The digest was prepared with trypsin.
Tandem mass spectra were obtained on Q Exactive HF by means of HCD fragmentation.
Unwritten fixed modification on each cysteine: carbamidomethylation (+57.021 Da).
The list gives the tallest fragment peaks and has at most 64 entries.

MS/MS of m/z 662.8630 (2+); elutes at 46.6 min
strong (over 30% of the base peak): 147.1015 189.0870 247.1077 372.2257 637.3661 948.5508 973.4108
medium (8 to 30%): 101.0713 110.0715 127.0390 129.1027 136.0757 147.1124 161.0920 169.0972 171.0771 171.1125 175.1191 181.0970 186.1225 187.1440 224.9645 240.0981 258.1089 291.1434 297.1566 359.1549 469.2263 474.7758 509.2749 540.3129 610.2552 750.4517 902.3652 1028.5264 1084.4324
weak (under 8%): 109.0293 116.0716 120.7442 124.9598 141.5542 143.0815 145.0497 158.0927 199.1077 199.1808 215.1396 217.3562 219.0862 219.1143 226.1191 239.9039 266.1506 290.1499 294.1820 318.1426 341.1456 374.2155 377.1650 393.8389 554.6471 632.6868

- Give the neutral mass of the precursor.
  1323.711 Da, where the mass equals 2 times (m/z − 1.00728).

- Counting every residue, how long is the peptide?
  It contains 14 residues.

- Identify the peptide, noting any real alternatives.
    TSSTPTLPPAPGAK (near certain, 99%)

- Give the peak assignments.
    637.3661 y7
  948.5508 y10
  372.2257 y4
  189.0870 b2
  258.1089 b3-H2O
  750.4517 y8
  129.1027 y1-H2O
  297.1566 internal APGA
  540.3129 y6
  161.0920 a2
  171.0771 b2-H2O
  474.7758 y10(2+)
  359.1549 b4-H2O
  147.1124 y1
  226.1191 internal APG
  377.1650 b4
  266.1506 internal PPA

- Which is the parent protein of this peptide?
  MYND-type domain-containing protein (CHLRE_02g087000v5, A0A2K3E0Z5), residues 343 to 356.

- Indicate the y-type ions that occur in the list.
  y1, y4, y6, y7, y8 and y10.

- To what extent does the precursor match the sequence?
  Expected m/z 662.8590; deviation +6.0 ppm.